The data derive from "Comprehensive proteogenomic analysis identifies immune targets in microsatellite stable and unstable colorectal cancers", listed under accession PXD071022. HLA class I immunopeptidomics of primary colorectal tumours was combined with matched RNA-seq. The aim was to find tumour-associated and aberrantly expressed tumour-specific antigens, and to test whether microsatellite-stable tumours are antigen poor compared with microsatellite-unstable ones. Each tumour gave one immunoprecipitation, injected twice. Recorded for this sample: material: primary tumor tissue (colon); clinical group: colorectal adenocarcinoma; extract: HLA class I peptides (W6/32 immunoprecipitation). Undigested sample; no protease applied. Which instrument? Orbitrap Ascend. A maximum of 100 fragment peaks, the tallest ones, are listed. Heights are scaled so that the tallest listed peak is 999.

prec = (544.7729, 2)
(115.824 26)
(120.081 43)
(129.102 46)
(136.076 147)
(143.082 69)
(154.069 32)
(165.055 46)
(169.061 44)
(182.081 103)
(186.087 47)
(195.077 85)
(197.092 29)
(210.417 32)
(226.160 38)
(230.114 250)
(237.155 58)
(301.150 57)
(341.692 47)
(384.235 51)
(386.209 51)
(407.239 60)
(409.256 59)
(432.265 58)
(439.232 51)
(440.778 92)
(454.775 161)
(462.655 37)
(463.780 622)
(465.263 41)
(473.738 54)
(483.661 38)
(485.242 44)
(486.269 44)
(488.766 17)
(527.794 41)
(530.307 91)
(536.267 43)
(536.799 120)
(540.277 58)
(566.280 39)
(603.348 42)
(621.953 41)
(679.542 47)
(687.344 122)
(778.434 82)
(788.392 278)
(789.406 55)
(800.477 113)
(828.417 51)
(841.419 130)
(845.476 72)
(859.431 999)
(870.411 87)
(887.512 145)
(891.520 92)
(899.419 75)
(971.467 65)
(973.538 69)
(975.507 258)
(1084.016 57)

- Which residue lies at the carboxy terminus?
  Tyrosine (Y)

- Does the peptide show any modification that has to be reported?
  None.

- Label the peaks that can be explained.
  182.081 → y1 +Y
439.232 → y3 +RT
540.277 → y4 +T
687.344 → y5 +F
788.392 → y6 +T
859.431 → y7 +A
230.114 → b2 +TQ
301.150 → b3 +A
841.419 → y7-H2O
485.242 → y8-H2O 2+
120.081 → Imm-F
136.076 → Imm-Y

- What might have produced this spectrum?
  {"TQATFTRTY": "99%"}

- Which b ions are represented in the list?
  b2 and b3.

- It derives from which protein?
  Protein TASOR 2 (TASOR2, Q5VWN6), residues 973 to 981.

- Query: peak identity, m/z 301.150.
  The identity of the m/z 301.150 peak is b3: the first 3 residues (TQA), charge 1+.

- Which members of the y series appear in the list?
  y1, y3, y4, y5, y6 and y7.